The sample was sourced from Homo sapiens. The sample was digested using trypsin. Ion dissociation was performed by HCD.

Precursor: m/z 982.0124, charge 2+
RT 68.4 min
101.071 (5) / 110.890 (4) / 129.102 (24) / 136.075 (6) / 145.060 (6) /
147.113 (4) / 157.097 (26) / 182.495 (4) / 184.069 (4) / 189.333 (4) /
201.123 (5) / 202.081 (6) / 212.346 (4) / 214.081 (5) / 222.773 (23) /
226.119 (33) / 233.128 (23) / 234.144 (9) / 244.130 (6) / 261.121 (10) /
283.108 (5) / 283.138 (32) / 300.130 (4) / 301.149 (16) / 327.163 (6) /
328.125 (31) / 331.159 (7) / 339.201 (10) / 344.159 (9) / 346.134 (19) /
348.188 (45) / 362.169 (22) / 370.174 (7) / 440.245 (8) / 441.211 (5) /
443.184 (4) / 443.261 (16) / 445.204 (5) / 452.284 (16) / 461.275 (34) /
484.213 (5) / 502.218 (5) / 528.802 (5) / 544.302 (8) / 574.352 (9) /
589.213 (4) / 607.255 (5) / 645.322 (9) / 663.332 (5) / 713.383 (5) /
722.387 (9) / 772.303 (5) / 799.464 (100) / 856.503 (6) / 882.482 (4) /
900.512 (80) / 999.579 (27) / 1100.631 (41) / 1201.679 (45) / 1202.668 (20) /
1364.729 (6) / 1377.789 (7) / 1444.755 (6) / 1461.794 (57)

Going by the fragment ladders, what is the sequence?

With m/z 982.0124 and charge 2+, the precursor has a neutral mass of 1962.010 Da.

From the C-terminus, the y series, with water plus one proton (19.018) as its origin:
y1 147.113: +128.095 = K
y2 234.144: +87.031 = S
y3 348.188: +114.044 = N
y4 461.275: +113.087 = L/I
y5 574.352: +113.077 = L/I
y7 799.464: +225.112 = a gap (could be P + Q, in either order)
y8 900.512: +101.048 = T
y9 999.579: +99.067 = V
y10 1100.631: +101.052 = T
y11 1201.679: +101.048 = T
y12 1364.729: +163.050 = Y
y13 1461.794: +97.065 = P
MH+ exceeds the last y ion by 501.22, corresponding to an unread stretch

b fragments, read from the N-terminus, starting with one proton (1.007):
b 157.097: +156.090 = a gap (could be R, or G + V, in either order)
b 244.130: +87.033 = S
b 301.149: +57.019 = G
b 502.218: +201.069 = a gap (could be N + S, in either order)

So far the sequence reads [gap 156.090]SG[gap 201.069]PYTTVT[gap 225.112]LLNSK, with masses in place of the unread parts. Leu and Ile weigh the same, so both are written L.

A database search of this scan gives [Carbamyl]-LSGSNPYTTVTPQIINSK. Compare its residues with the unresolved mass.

156.090 Da is [Carbamyl]-L, whose residues add up to 156.090.
201.069 Da is SN, whose residues add up to 201.075.
225.112 Da is PQ, whose residues add up to 225.111.
Whole peptide: calculated 1962.006 Da, measured 1962.010.

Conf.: secure, 99%
Peak annotations: 101.071 (imm(Q)), 129.102 (a1), 136.075 (imm(Y)), 145.060 (internal SG), 147.113 (y1), 157.097 (b1), 184.069 (internal SN-H2O), 201.123 (internal TV), 202.081 (internal SN), 226.119 (b2-H2O), 233.128 (internal PY-CO), 234.144 (y2), 244.130 (b2), 261.121 (internal PY), 283.138 (b3-H2O), 301.149 (b3), 327.163 (internal TPQ), 331.159 (y3-NH3), 339.201 (internal PQI), 344.159 (internal PYT-H2O), 346.134 (internal SGSN), 348.188 (y3), 362.169 (internal PYT), 370.174 (b4-H2O), 443.261 (y4-H2O), 452.284 (internal PQII), 461.275 (y4), 484.213 (b5-H2O), 502.218 (b5), 574.352 (y5), 663.332 (internal PYTTVT), 722.387 (y13-H2O 2+), 799.464 (y7), 900.512 (y8), 999.579 (y9), 1100.631 (y10), 1201.679 (y11), 1364.729 (y12), 1444.755 (y13-NH3), 1461.794 (y13)